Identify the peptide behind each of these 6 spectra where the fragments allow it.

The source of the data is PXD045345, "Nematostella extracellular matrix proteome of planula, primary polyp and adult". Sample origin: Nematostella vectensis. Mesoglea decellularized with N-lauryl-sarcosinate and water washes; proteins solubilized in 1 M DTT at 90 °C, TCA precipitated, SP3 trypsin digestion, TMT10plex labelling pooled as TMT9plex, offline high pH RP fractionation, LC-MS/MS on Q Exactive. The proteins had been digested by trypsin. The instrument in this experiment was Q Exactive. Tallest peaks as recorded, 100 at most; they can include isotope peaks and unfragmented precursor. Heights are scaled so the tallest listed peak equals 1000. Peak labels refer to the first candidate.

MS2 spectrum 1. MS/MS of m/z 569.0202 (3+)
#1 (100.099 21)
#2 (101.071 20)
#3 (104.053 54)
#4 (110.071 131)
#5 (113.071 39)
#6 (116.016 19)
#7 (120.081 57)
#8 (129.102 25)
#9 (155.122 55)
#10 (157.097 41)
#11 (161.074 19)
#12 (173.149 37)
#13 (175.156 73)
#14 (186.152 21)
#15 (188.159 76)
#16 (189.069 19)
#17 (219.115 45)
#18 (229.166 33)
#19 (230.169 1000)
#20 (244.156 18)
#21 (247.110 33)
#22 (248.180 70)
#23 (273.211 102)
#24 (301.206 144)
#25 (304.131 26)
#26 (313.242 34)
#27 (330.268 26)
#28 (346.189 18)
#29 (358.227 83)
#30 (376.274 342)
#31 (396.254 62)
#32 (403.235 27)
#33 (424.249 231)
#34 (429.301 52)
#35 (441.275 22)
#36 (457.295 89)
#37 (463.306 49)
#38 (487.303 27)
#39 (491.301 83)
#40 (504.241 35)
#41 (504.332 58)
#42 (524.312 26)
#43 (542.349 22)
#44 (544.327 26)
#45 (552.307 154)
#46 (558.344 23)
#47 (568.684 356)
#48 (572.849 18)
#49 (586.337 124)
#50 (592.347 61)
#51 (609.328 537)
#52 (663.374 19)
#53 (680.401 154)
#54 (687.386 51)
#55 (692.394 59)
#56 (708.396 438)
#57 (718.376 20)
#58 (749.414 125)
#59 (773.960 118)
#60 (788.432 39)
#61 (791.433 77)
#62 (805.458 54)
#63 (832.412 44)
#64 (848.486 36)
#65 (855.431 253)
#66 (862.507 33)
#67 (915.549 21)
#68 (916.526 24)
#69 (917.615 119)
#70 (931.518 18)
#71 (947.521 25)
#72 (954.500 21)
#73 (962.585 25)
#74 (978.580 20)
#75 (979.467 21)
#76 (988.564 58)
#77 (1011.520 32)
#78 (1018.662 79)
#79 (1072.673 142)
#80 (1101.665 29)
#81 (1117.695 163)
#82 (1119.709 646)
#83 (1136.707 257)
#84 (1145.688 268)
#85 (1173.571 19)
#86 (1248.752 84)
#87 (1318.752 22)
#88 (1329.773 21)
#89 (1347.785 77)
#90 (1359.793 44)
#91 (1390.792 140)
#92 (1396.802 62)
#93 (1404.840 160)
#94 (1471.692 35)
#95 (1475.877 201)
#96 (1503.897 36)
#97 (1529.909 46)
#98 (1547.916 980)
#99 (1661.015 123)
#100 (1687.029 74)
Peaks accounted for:
376.27 y1
463.31 y2
917.62 y4
1018.66 y5
1119.71 y6
586.34 b5
687.39 b6
788.43 b7
1145.69 b8
1329.77 b10
542.35 y3-H2O
558.34 a5
1117.70 a8
230.17 intact tag
First choice: TTARRTTK[TMT6plex]PSK[TMT6plex], high

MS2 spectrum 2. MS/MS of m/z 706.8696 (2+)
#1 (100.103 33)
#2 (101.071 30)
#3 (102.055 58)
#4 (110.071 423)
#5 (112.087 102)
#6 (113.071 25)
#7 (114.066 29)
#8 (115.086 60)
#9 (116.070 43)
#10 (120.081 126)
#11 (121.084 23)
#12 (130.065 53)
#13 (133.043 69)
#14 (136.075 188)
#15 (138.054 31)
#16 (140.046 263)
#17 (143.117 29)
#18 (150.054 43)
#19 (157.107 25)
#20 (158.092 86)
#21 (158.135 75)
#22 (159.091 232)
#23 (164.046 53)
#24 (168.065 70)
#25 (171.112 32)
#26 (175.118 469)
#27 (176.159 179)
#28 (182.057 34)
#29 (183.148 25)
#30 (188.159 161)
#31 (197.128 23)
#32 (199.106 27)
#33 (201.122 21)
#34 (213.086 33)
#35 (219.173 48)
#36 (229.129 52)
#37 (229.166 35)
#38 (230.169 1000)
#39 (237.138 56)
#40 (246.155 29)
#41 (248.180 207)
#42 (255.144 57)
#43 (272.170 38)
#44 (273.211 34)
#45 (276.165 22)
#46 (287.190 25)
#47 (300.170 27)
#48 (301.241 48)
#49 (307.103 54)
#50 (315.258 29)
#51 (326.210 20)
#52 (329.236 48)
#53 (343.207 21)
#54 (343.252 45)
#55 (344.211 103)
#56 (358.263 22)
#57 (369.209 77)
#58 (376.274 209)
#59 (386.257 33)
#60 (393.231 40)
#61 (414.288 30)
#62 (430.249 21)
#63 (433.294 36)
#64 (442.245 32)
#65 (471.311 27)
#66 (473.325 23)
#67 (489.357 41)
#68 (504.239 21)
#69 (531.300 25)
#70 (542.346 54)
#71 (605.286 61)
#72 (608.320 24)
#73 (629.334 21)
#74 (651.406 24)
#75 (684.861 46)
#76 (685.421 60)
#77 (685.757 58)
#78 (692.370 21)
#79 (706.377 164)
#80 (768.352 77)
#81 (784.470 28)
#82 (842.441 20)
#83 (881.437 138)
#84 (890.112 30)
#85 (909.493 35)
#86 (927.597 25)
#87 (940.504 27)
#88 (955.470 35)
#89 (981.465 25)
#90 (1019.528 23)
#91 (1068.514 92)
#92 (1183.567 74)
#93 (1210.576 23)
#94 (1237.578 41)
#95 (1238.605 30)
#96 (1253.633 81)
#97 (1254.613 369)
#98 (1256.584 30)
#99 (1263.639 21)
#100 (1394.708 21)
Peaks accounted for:
175.12 y1
246.16 y2
531.30 y4
1068.51 y8
344.21 b1
504.24 b2
605.29 b3
768.35 b4
881.44 b5
157.11 y1-H2O
158.09 y1-NH3
229.13 y2-NH3
112.09 Imm-R-NH3
133.04 Imm-C(cam)
136.08 Imm-Y
159.09 Imm-W
230.17 intact tag
First choice: [TMT6plex]-NC[Carbamidomethyl]TYLWVAR isolated at M+1, high

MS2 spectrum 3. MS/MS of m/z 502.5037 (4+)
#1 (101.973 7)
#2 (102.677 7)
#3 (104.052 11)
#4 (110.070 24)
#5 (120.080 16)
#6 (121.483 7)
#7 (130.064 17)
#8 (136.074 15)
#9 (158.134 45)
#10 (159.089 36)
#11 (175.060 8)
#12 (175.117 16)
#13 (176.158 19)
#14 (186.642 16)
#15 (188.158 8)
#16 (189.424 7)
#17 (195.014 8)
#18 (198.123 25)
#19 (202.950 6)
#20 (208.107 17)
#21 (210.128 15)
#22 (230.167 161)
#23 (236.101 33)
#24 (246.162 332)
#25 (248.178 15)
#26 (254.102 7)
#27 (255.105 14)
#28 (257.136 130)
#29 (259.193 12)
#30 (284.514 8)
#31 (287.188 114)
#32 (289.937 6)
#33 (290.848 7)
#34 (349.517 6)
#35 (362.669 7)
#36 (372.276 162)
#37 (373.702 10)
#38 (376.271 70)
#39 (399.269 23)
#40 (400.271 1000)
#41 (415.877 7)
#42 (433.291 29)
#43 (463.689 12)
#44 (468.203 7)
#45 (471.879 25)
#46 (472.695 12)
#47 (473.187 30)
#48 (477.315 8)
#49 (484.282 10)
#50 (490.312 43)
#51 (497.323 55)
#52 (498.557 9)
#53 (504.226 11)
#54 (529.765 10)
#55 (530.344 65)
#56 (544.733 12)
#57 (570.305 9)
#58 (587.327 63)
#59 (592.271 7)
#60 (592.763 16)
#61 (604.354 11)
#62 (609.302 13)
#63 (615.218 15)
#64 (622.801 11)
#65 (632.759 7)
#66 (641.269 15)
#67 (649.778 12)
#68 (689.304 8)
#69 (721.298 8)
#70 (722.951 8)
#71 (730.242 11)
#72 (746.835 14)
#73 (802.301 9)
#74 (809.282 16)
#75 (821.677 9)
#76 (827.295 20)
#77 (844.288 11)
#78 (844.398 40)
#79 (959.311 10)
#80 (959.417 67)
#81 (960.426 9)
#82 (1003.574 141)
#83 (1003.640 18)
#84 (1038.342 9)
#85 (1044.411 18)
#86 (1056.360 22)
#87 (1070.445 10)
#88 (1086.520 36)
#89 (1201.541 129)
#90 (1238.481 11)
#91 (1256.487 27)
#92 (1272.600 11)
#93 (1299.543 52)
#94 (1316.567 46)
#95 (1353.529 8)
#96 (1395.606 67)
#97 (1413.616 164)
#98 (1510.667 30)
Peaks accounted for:
376.27 y1
433.29 y2
490.31 y3
604.35 y4
544.73 y7^2+
1201.54 y8
1316.57 y9
1413.62 y10
1510.67 y11
287.19 b1
400.27 b2
497.32 b3
1086.52 b8
1272.60 b9
587.33 y4-NH3
1070.45 y7-H2O
592.27 y8-H2O^2+
592.76 y8-NH3^2+
1299.54 y9-NH3
649.78 y9-H2O^2+
1395.61 y10-H2O
746.84 y11-H2O^2+
259.19 a1
372.28 a2
104.05 Imm-M
159.09 Imm-W
230.17 intact tag
First choice: [TMT6plex]-GLPPPDIEWMNGGK[TMT6plex] plus a calcium ion in place of two protons (+37.947 Da), site not determined, fairly high

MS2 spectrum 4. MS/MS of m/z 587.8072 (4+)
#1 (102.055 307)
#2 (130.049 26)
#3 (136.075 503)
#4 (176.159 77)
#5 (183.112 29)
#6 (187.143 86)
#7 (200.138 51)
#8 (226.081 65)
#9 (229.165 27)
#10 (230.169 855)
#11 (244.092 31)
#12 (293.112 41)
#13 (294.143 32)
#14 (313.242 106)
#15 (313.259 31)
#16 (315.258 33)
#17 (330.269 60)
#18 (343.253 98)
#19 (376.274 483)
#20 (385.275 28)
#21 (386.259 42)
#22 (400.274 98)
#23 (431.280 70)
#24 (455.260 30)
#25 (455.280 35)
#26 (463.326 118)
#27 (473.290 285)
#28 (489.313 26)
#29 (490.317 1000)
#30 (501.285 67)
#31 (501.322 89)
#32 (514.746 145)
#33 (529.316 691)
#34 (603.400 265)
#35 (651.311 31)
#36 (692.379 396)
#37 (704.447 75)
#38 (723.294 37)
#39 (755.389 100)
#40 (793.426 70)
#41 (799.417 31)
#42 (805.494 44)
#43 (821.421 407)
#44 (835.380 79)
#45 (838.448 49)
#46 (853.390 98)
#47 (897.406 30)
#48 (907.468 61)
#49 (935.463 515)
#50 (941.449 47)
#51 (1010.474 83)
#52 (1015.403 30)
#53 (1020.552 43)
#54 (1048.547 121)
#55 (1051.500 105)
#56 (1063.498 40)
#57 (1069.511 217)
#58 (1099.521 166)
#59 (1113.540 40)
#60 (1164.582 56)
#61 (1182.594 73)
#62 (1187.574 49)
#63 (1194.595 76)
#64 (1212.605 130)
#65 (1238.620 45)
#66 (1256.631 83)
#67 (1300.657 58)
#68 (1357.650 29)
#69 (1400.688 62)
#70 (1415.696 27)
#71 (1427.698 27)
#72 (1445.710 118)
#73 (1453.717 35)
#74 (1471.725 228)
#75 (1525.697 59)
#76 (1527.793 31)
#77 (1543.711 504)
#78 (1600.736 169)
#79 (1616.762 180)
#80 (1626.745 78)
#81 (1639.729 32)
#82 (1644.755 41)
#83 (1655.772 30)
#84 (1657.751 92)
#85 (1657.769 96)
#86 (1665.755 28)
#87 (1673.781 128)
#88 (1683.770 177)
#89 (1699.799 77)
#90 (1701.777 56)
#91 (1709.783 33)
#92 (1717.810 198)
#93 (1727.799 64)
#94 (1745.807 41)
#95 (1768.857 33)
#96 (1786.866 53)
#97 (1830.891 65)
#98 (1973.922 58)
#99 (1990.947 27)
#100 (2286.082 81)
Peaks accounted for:
376.27 y1
490.32 y2
603.40 y3
704.45 y4
805.49 y5
1187.57 y9
1300.66 y10
1527.79 y12
343.25 b1
400.27 b2
529.32 b3
692.38 b4
821.42 b5
935.46 b6
1048.55 b7
1543.71 b12
1644.76 b13
1745.81 b14
473.29 y2-NH3
941.45 y6-NH3
755.39 y12-H2O^2+
1525.70 b12-H2O
1626.75 b13-H2O
1727.80 b14-H2O
315.26 a1
501.32 a3
793.43 a5
907.47 a6
1020.55 a7
1616.76 a13
1717.81 a14
226.08 int EN-H2O
244.09 int EN
293.11 int EY
102.06 Imm-E
136.08 Imm-Y
230.17 intact tag
First choice: [TMT6plex]-LGEYENLLASADTTLNK[TMT6plex] and a calcium ion in place of two protons (+37.947 Da), position not fixed by the fragments, fairly high

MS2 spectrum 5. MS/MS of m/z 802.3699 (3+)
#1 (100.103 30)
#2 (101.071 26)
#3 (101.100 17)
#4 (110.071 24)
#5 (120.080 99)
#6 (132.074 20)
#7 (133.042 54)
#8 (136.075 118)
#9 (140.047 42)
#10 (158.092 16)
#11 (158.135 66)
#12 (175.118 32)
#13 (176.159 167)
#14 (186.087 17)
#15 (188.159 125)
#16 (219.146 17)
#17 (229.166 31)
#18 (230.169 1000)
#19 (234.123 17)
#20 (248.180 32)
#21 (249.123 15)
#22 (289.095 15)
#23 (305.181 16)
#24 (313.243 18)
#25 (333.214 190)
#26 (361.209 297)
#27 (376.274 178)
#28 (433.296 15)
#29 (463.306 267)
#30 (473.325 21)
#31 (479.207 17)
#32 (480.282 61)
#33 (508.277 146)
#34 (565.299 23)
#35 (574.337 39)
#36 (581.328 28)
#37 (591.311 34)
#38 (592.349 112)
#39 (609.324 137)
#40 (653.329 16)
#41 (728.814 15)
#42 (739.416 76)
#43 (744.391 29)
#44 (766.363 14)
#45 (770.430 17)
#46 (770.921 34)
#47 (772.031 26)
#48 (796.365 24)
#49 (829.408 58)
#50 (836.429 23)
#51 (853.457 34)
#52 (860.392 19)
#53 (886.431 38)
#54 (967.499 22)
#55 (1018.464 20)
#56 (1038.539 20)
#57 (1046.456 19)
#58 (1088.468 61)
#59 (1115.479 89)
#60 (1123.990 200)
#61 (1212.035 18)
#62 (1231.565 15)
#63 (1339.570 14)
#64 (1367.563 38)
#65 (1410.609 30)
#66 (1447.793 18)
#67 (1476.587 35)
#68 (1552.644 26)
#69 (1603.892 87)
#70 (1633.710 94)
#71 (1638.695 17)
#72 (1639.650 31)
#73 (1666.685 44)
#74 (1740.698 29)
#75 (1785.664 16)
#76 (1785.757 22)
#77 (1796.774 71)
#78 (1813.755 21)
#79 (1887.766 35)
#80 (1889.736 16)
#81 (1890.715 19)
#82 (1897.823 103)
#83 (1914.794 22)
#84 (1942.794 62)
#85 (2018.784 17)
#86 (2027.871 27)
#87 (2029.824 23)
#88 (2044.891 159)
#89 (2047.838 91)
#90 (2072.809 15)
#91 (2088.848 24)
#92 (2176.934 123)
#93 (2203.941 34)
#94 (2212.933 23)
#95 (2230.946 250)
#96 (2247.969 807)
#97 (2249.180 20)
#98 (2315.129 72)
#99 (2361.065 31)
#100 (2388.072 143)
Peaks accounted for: no ion series assigned
First choice: none found

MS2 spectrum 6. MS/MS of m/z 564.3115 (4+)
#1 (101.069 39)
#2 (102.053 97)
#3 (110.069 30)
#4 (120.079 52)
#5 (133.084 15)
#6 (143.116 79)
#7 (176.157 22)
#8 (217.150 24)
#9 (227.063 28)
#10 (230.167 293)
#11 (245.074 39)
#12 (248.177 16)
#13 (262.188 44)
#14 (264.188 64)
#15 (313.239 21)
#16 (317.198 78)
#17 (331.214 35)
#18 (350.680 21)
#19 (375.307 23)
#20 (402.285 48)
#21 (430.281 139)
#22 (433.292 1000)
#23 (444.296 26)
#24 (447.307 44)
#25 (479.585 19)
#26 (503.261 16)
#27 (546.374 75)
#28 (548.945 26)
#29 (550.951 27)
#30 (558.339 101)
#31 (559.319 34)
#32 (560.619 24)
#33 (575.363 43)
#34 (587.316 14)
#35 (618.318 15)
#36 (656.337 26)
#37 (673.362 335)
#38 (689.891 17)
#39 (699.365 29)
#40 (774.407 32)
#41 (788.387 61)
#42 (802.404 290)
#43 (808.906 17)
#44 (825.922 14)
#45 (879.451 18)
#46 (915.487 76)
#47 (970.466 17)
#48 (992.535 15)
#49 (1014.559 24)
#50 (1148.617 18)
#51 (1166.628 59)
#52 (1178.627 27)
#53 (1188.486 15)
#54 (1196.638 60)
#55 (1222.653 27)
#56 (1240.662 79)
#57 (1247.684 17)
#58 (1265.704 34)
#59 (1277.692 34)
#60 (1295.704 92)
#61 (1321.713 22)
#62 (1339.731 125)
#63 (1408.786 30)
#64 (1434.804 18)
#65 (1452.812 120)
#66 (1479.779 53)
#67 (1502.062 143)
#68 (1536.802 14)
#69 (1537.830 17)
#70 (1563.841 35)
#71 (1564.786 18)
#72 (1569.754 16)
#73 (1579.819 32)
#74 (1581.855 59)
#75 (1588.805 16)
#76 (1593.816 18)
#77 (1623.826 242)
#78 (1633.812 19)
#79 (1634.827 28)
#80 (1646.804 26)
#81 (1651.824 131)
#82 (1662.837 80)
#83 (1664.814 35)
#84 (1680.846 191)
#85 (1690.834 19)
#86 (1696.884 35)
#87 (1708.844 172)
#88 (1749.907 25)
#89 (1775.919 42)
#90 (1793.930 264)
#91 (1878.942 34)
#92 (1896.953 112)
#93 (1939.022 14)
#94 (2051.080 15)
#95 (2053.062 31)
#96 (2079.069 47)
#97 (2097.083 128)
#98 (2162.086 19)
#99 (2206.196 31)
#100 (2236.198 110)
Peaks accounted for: no ion series assigned
First choice: not identified